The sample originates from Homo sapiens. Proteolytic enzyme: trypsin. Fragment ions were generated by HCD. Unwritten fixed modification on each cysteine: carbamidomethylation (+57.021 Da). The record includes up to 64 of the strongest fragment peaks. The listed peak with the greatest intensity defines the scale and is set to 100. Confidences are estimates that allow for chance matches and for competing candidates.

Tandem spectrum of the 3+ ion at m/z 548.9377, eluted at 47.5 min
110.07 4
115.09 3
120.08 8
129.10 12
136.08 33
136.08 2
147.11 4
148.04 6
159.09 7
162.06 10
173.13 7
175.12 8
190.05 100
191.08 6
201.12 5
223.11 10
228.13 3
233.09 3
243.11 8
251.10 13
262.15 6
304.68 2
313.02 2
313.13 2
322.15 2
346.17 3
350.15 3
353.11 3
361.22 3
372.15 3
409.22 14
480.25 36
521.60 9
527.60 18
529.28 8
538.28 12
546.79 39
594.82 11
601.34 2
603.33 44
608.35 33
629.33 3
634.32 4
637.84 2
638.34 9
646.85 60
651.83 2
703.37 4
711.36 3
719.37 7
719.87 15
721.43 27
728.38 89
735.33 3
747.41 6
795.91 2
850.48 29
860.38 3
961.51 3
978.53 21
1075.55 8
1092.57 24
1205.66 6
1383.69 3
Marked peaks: 120.08 [imm F], 136.08 [imm Y], 162.06 [a(1)+], 173.13 [int SL-CO], 175.12 [y(1)+], 190.05 [b(1)+], 201.12 [int SL], 223.11 [int YS-CO], 228.13 [int LN], 233.09 [int YS-H2O], 243.11 [int NQ], 251.10 [int YS], 262.15 [y(2)+], 304.68 [y(5)++], 353.11 [b(2)+], 361.22 [y(6)++], 372.15 [int NQE], 409.22 [y(3)+], 480.25 [y(4)+], 527.60 [prec-CH4SO+++], 538.28 [y(9)-NH3++], 546.79 [y(9)++], 594.82 [y(10)-NH3++], 603.33 [y(10)++], 608.35 [y(5)+], 637.84 [y(11)-H2O++], 638.34 [y(11)-NH3++], 646.85 [y(11)++], 719.37 [y(12)-H2O++], 719.87 [y(12)-NH3++], 721.43 [y(6)+], 728.38 [y(12)++], 850.48 [y(7)+], 860.38 [b(7)-CH4SO+], 978.53 [y(8)+], 1075.55 [y(9)-NH3+], 1092.57 [y(9)+], 1205.66 [y(10)+]
Peptide call: [+42.0106]-M[+15.9949]YSLNQEIKAFSR
Chance of being right: 99%
Mods: acetylation on the N-terminus and oxidation on M1
Precursor error: -3.9 ppm
Share of listed intensity explained: 87%
Bond coverage: 12 of 12